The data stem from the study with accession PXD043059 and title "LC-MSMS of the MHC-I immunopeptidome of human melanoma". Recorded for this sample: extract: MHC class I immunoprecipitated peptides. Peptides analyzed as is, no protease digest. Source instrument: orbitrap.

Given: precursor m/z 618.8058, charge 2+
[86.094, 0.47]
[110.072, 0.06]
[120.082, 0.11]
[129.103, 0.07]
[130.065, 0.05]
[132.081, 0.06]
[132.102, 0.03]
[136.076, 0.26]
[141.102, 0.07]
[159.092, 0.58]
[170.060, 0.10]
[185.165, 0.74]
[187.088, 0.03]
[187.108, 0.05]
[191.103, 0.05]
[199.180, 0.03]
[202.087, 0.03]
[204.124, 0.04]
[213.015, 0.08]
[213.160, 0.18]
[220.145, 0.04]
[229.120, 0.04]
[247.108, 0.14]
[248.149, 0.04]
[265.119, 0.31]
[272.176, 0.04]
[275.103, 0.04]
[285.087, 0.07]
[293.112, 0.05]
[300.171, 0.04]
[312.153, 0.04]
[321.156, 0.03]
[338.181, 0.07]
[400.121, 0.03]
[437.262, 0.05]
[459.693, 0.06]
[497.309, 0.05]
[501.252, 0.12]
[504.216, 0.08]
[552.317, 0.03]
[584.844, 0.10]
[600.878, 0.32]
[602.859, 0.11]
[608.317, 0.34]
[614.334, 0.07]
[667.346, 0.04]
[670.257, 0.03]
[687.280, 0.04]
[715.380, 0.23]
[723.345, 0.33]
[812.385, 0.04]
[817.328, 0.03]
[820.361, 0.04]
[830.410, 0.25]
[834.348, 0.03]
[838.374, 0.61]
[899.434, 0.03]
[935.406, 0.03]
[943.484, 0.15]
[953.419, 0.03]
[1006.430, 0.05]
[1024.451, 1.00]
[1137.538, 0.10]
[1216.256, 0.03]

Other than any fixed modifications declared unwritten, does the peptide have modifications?
The answer is no.

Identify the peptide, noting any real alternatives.
VLWDDNRFTA
ID confidence: almost certain, 99%

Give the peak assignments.
191.103 [y(2)]; 608.317 [y(5)]; 723.345 [y(6)]; 838.374 [y(7)]; 1024.451 [y(8)]; 1137.538 [y(9)]; 213.160 [b(2)]; 899.434 [b(7)]; 820.361 [y(7)-H2O]; 504.216 [y(8)-NH3++]; 185.165 [a(2)]; 272.176 [int(LW-CO)]; 300.171 [int(LW)]; 120.082 [imm F]; 159.092 [imm W]

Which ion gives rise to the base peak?
m/z 1024.451 represents y(8), namely the last 8 residues (WDDNRFTA), charge 1+.

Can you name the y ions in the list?
y2, y5, y6, y7, y8 and y9.

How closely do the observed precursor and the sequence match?
Computed m/z 618.8040, giving +2.9 ppm error.

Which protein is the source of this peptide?
Protein argonaute-1 (AGO1, Q9UL18), residues 765 to 774.